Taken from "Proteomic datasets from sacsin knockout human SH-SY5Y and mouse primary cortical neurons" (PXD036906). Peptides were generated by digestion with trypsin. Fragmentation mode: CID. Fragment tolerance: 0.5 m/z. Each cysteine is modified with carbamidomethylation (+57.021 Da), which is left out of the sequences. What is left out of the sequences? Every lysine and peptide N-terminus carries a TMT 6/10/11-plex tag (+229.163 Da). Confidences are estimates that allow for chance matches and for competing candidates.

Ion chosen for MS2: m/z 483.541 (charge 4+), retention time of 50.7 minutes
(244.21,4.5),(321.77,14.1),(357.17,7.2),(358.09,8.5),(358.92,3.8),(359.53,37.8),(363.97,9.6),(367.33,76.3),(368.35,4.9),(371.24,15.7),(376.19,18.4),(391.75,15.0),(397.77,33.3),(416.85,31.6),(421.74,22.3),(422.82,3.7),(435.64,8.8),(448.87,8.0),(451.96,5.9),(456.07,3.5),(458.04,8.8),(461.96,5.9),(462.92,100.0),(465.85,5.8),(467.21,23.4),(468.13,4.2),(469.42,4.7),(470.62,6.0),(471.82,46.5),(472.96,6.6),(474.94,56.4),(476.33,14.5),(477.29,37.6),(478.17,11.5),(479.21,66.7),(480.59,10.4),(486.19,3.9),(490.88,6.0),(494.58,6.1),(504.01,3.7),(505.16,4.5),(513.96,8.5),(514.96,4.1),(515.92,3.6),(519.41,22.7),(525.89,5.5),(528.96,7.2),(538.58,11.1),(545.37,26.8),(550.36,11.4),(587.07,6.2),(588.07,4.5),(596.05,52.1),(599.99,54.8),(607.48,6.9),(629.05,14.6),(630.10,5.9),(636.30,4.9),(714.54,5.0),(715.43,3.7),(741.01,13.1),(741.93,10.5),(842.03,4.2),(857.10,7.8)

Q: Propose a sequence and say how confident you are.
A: EEGPVTEQVKK
Conf.: 0.99

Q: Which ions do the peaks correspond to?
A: 363.97 [y5+++] | 367.33 [y2++] | 371.24 [b5++] | 376.19 [y1] | 397.77 [y6+++] | 416.85 [y3++] | 421.74 [b6++] | 462.92 [y8+++] | 477.29 [b7-H2O++] | 479.21 [precursor-H2O++++] | 545.37 [b3 or y5++] | 550.36 [b8++] | 596.05 [y6++] | 599.99 [b9++]

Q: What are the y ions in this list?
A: y1, y2, y3, y5, y6 and y8.

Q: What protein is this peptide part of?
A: Ataxin-2-like protein (Atxn2l, Q7TQH0), residues 649 to 659.

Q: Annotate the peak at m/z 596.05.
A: m/z 596.05, ion y6++, the last 6 residues (TEQVKK), charge 2+.